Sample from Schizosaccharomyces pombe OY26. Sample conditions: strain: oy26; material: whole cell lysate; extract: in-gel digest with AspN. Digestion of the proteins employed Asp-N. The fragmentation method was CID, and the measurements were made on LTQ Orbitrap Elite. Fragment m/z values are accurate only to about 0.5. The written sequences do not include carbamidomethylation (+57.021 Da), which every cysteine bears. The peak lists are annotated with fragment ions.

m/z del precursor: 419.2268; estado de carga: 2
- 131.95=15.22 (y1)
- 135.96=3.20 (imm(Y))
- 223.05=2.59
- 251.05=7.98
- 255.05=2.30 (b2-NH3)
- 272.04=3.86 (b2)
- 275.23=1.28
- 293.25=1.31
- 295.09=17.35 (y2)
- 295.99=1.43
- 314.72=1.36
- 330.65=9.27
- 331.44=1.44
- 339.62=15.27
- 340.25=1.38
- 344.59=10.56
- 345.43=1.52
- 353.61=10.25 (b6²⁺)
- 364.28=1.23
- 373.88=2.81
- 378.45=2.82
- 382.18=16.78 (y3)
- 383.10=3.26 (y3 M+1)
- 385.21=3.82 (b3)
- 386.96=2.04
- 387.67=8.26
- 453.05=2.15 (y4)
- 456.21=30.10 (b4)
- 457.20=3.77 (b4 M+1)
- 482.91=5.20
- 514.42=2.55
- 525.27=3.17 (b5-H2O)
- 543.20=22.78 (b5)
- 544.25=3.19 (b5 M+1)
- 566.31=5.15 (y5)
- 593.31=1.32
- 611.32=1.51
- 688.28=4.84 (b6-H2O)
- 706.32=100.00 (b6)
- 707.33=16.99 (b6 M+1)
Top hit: DRLASYL, very strong, 99%
Calculated mass: 836.4392 Da
Intensity explained: 76%
Cleavages seen: 5 of 6
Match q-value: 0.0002
Residues whose order the peaks leave open: D1-R2